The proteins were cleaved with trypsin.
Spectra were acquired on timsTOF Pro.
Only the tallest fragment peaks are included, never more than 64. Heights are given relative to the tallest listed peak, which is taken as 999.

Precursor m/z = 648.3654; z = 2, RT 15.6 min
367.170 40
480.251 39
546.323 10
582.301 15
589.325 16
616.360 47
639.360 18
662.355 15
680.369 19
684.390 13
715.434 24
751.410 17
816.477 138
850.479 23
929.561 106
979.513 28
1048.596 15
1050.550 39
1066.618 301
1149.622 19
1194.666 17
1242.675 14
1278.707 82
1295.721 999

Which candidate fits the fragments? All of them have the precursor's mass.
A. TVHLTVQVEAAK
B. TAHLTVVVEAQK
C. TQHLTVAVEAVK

Answer C: TQHLTVAVEAVK. Matches among the b and y ions: 2 for A, 2 for B and 14 for C.

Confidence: near certain, 99%
Peak labels:
1295.72: prec
1066.62: y10
816.48: y8
929.56: y9
616.36: y6
367.17: b3
1050.55: b10
480.25: b4
979.51: b9
715.43: y7
850.48: b8
680.37: b6
1149.62: b11
639.36: prec-H2O++
751.41: b7
1194.67: y11
589.33: y11-NH3++
1048.60: y10-H2O
662.36: b6-H2O